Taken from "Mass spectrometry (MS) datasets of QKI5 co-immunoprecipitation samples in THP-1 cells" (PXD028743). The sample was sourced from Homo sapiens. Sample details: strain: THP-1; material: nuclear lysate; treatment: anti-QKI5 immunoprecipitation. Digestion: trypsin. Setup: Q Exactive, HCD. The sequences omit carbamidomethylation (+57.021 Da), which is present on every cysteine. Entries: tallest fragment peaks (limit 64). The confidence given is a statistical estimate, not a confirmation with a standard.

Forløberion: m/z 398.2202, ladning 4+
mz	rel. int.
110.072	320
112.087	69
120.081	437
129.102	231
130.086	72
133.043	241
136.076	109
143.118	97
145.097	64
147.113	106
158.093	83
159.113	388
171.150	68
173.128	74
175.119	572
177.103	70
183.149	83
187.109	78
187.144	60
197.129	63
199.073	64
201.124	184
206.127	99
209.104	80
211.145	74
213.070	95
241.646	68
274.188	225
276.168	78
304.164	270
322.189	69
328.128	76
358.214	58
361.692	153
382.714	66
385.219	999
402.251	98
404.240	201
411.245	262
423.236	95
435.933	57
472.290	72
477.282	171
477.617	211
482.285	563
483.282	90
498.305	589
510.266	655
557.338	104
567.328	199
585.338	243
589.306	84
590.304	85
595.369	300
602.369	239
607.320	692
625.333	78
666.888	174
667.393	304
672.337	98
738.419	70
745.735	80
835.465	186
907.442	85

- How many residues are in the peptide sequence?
  13 residues in total.

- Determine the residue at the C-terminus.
  R, arginine.

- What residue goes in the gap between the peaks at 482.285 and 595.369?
  A difference of 113.084 is observed; it matches leucine or isoleucine (L/I), residue mass 113.084.

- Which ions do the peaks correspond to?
  175.119 [y1]; 274.188 [y2]; 411.245 [y3]; 206.127 [y3++]; 482.285 [y4]; 241.646 [y4++]; 595.369 [y5]; 602.369 [y10++]; 666.888 [y11++]; 477.282 [y12+++]; 358.214 [y12++++]; 158.093 [y1-NH3]; 133.043 [a1]; 322.189 [internal LAH]; 625.333 [internal PELRE]; 110.072 [immonium H]; 112.087 [immonium R-NH3]; 477.617 [y12+++ 13C]

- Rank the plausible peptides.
  * CPELREPLLAHVR (0.99)